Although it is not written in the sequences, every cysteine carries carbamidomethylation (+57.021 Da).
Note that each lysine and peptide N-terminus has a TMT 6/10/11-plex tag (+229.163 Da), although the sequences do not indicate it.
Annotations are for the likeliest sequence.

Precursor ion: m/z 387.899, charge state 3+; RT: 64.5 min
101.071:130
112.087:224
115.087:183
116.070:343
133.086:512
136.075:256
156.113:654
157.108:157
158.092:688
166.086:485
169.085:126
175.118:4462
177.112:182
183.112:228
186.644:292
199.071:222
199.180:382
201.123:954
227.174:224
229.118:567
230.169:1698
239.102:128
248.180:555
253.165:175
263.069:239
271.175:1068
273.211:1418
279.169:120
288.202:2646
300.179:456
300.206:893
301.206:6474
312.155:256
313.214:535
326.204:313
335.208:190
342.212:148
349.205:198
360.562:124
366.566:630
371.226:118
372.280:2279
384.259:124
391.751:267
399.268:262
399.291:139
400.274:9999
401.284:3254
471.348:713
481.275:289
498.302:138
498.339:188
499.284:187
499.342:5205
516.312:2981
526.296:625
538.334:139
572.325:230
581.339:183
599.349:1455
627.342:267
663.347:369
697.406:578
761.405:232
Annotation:
| m/z | ion |
|---|---|
| 175.118 | y1 +R |
| 288.202 | y2 +L |
| 401.284 | y3 +L |
| 516.312 | y4 +D |
| 663.347 | y5 +M[+15.9949] |
| 301.206 | b1 +A |
| 400.274 | b2 +V |
| 499.342 | b3 +V |
| 761.405 | b5 +M[+15.9949]D |
| 157.108 | y1-H2O |
| 158.092 | y1-NH3 |
| 271.175 | y2-NH3 |
| 384.259 | y3-NH3 |
| 498.302 | y4-H2O |
| 499.284 | y4-NH3 |
| 599.349 | y5-CH4SO |
| 697.406 | b5-CH4SO |
| 273.211 | a1 |
| 372.280 | a2 |
| 471.348 | a3 |
| 366.566 | precursor-CH4SO³⁺ |
| 199.180 | int. LL-CO |
| 201.123 | int. DL-CO |
| 227.174 | int. LL |
| 229.118 | int. DL |
| 263.069 | int. M[+15.9949]D |
| 112.087 | Imm-R-NH3 |
| 230.169 | intact tag |
Interpretation: AVVM[+15.9949]DLLR - secure
PTMs: oxidation on M4; Elemental formula: C48[13C]4H93N12[15N]O14S; Matched intensity: 83%; Bond coverage: 7 of 7; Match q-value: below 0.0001; Protein: Acetyl-CoA carboxylase 1 (Acaca, Q5SWU9); Species: Mus musculus; Measured neutral mass: 1160.675 Da

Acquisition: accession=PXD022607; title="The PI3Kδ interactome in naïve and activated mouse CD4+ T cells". The analysed material came from Mus musculus. Cleavage enzyme: trypsin. Measured on Q Exactive Plus (HCD).